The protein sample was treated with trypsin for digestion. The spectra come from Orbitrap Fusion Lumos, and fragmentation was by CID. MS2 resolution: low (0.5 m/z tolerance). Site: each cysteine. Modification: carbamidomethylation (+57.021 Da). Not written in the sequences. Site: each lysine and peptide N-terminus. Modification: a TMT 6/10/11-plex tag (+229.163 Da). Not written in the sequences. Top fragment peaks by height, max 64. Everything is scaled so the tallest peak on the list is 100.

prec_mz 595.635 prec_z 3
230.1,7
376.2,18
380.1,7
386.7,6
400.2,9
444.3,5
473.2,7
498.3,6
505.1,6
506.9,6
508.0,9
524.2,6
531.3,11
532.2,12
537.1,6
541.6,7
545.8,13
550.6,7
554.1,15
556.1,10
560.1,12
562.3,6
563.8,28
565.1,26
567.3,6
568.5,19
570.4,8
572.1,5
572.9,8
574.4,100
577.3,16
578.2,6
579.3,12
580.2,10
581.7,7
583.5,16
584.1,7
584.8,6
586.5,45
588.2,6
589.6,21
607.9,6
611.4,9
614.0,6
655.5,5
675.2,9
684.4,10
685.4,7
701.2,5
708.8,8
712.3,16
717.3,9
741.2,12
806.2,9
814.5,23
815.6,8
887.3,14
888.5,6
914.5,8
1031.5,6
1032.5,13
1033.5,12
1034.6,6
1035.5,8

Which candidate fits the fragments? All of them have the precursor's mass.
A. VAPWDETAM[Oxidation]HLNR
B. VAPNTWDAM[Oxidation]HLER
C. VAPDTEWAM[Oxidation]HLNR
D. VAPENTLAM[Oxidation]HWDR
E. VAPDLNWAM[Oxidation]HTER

VAPNTWDAM[Oxidation]HLER, listed as B. Count of matched b and y ions: 2 for A, 13 for B, 3 for C, 5 for D and 3 for E.

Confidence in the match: 0.99
Annotation: 400.2 -> b2 | 444.3 -> y7^2 | 554.1 -> y4 | 589.6 -> p-H2O^3 | 611.4 -> b4 | 701.2 -> y5 | 712.3 -> b5 | 741.2 -> b11^2 | 806.2 -> b12^2 | 887.3 -> y7 | 888.5 -> y7 13C